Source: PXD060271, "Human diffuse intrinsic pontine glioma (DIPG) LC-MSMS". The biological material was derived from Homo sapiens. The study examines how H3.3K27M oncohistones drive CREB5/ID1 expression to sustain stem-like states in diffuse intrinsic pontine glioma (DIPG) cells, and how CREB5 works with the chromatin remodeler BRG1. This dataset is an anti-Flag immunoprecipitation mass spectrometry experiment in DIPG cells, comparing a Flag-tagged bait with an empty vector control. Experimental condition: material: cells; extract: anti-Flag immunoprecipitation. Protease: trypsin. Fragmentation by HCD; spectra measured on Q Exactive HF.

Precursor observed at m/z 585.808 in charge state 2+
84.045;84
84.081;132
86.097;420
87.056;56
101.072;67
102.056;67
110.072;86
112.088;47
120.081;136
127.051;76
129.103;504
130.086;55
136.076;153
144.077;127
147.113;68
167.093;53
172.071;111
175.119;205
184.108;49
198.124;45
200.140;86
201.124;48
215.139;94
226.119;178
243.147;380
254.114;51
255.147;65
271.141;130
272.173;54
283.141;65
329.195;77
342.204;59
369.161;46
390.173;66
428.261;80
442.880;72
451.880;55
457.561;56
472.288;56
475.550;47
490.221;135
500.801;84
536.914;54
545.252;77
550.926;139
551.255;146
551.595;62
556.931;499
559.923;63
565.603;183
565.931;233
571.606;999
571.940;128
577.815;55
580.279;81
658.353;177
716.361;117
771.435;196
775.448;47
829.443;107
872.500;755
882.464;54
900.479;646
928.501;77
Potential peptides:
  [Carbamidomethyl]-NVELTEVGPR [0.80]
Precursor neutral mass: 1169.601 Da
What each peak is:
900.479: y8+
86.097: immonium L/I
243.147: a2+
175.119: y1+
771.435: y7+
658.353: y6+
271.141: b2+
144.077: a1+
172.071: b1+
84.045: immonium E-H2O
428.261: y4+
329.195: y3+
102.056: immonium E
255.147: y2-NH3+
342.204: internal VEL
87.056: immonium N
272.173: y2+
882.464: y8-H2O+
254.114: b2-NH3+
112.088: immonium R-NH3